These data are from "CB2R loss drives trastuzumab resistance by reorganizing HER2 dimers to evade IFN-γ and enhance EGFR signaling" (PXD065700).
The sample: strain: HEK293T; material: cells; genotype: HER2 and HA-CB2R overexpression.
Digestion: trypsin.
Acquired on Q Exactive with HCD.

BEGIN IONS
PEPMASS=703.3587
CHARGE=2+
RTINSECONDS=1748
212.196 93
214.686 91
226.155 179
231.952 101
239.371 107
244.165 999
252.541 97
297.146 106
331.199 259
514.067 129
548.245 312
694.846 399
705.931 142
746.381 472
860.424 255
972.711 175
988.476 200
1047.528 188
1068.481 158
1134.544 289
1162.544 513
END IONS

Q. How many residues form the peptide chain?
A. 12 residues long.

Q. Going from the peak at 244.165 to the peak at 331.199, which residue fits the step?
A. Gap 87.034: serine (S), residue mass 87.032.

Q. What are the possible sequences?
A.
1. RFEDVVNQSSPK - high, 99%

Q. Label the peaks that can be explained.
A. 226.16: y2-H2O, 244.17: y2, 331.20: y3, 548.25: b4, 694.85: precursor-NH3 2+, 746.38: b6, 860.42: b7, 988.48: b8, 1134.54: a10, 1162.54: b10

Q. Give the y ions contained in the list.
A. y2 and y3.

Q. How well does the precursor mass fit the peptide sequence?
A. The calculated m/z is 703.3571, so the error is +2.2 ppm.

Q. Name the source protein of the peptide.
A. Nucleolysin TIAR (TIAL1, Q01085), residues 192 to 203.